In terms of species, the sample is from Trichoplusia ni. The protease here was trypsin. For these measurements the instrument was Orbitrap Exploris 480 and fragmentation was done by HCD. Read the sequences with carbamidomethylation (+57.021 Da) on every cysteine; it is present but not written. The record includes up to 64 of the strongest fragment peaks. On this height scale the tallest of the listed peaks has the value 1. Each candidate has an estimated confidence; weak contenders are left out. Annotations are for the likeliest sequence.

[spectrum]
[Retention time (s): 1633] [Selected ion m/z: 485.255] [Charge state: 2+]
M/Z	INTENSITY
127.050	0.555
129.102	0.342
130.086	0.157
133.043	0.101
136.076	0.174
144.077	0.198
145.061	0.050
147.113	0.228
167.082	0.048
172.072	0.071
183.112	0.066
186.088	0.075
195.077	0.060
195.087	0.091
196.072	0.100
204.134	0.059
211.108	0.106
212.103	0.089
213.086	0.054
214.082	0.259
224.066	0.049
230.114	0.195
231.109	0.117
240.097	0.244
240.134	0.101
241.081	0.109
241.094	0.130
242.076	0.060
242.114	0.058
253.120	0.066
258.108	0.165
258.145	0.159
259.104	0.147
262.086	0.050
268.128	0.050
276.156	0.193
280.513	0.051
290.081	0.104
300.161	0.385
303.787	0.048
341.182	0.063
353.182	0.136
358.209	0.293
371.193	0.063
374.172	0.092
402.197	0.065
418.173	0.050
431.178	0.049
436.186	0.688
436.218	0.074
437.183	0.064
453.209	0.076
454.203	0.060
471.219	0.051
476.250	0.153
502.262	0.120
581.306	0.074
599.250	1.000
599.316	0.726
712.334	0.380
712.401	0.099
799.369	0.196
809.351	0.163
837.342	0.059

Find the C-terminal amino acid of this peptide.
K = lysine.

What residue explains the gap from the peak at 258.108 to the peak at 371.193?
The residue mass of leucine or isoleucine (L/I) is 113.084, which matches the gap of 113.085.

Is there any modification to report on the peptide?
The answer is no.

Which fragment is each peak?
- y1, 147.113
- y3, 358.209
- y5, 502.262
- y6, 599.316
- y6^2, 300.161
- y7, 712.401
- b2, 258.108
- b3, 371.193
- y1-H2O, 129.102
- y1-NH3, 130.086
- y3-NH3, 341.182
- y6-H2O, 581.306
- b2-H2O, 240.097
- b2-NH3, 241.081
- b3-H2O, 353.182
- a2, 230.114
- p-H2O^2, 476.250
- int. PGS, 242.114
- int. PGSPN, 453.209

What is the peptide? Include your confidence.
QELPGSPNK
Posterior probability: 0.98
Other possibilities: none

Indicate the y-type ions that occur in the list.
y1, y3, y5, y6 and y7.

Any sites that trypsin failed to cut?
No missed sites.

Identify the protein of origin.
BRCA2-interacting transcriptional repressor EMSY (LOC113493186, A0A7E5VEX5), residues 290 to 298.